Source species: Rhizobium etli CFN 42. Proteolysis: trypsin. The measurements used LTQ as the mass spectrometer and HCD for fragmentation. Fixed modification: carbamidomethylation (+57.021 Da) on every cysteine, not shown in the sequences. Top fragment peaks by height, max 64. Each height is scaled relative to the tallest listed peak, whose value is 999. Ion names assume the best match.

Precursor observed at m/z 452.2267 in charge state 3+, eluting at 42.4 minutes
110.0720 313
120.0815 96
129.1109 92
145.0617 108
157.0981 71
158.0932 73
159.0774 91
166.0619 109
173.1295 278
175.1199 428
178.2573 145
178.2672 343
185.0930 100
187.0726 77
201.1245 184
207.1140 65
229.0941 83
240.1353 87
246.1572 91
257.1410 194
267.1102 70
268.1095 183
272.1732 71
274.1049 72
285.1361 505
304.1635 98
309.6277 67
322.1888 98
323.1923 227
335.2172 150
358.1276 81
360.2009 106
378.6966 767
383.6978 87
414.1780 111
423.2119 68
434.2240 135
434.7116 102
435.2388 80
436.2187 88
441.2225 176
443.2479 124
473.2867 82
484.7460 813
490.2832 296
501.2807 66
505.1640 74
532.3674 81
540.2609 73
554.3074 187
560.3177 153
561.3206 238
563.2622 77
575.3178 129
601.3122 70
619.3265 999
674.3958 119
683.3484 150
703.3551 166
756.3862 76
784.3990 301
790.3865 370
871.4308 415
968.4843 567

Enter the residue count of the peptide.
12 residues.

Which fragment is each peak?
{"y1": 175.1199, "y2": 304.1635, "y3": 441.2225, "y4": 554.3074, "y5": 683.3484, "y6": 784.3990, "y7": 871.4308, "y7 2+": 436.2187, "y8": 968.4843, "y8 2+": 484.7460, "b2": 201.1245, "y1-NH3": 158.0932, "y3-H2O": 423.2119, "y6-H2O 2+": 383.6978, "y9-H2O 2+": 540.2609, "b3-H2O": 240.1353, "a2": 173.1295, "SGE internal": 274.1049, "imm(H)": 110.0720}

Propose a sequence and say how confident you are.
LSGEPSTQ(deam)LHER
ID confidence: 99%
Alternative assignments: n/a

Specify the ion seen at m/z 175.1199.
The m/z 175.1199 peak is y1, meaning the last residue (R), charge 1+.

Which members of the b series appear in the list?
b2.

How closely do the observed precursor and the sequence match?
From the calculated m/z, 452.2248, an error of +4.3 ppm follows.